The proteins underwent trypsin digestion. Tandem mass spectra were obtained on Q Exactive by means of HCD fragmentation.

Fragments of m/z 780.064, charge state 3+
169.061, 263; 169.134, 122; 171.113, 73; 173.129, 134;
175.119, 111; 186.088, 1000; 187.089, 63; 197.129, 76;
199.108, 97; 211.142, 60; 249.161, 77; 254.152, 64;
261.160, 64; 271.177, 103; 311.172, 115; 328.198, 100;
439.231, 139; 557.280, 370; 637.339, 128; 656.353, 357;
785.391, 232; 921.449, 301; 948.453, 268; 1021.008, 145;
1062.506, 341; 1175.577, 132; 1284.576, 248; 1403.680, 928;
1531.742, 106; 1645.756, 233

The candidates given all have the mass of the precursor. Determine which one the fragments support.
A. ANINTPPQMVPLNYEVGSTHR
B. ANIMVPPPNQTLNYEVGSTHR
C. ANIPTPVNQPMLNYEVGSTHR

Candidate C.

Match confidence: 0.99
Assigned peaks:
169.061	b2-NH3
169.134	internal PV-CO
171.113	internal PT-CO
175.119	y1
186.088	b2
197.129	internal PV
199.108	internal PT
271.177	a3
311.172	internal PVN
439.231	internal PVNQ
557.280	y5
656.353	y6
785.391	y7
921.449	y16^2
948.453	y8
1062.506	y9
1175.577	y10
1403.680	y12
1531.742	y13
1645.756	y14